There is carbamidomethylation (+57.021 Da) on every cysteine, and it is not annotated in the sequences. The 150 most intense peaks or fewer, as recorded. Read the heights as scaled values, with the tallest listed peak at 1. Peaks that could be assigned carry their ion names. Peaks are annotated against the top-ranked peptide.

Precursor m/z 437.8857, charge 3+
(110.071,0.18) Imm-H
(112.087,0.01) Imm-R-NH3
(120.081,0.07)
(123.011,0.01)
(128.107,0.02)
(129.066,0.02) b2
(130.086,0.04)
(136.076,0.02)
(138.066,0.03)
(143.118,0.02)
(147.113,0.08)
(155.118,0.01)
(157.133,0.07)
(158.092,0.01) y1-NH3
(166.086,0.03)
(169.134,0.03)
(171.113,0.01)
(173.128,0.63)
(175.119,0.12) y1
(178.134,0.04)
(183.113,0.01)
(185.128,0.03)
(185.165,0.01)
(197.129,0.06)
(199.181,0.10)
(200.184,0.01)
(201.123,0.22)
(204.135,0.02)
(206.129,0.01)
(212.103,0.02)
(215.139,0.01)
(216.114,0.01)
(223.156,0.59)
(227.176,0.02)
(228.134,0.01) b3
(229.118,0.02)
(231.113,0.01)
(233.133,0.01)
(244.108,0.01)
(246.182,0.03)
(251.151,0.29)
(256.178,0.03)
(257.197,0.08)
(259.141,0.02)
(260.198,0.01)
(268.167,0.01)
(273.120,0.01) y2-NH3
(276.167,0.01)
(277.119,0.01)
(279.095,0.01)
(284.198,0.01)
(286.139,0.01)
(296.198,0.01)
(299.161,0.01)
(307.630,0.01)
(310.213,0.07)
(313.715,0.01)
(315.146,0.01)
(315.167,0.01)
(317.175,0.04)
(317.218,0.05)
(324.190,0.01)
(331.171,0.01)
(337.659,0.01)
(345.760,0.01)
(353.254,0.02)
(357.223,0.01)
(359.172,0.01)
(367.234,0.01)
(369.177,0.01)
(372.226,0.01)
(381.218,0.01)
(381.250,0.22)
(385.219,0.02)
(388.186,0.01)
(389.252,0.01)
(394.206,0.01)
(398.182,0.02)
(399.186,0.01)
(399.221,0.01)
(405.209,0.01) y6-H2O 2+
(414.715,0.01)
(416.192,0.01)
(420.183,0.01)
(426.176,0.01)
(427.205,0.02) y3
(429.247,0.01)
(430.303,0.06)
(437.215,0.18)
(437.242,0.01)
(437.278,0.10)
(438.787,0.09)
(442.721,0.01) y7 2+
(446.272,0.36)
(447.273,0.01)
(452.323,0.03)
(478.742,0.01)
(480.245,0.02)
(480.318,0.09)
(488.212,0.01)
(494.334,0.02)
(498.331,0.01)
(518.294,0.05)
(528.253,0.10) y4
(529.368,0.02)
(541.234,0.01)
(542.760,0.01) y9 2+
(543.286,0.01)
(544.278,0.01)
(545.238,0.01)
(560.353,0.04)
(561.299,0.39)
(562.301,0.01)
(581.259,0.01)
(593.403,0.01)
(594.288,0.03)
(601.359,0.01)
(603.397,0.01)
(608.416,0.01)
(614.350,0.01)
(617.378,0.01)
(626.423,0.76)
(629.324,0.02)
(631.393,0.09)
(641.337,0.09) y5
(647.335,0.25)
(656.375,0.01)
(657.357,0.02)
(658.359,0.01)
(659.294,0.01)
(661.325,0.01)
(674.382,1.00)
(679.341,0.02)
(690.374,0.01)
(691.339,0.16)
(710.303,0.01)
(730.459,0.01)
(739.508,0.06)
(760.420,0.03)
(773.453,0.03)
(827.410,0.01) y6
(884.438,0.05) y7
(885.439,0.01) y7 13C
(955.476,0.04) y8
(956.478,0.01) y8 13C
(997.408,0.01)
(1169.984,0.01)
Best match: GAVEAGWITHDR
Confidence in the match: 90%
Elemental formula: C57H86N18O18
Calculated monoisotopic mass: 1310.6367 Da
Explained intensity: 8%
Bond coverage: 9 of 11
Probably mixed in: HIPVLAVK, charge 2, m/z 438.79; its peaks: 147.113 -> y1, 246.182 -> y2, 251.151 -> b2, 317.218 -> y3, 430.303 -> y4, 447.273 -> b4, 529.368 -> y5, 560.353 -> b5, 626.423 -> y6, 631.393 -> b6, 730.459 -> b7, 739.508 -> y7

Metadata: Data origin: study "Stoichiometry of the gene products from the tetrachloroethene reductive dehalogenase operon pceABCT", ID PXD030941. Peptides were produced with trypsin as the protease. Mass spectrometer: Orbitrap Exploris 480.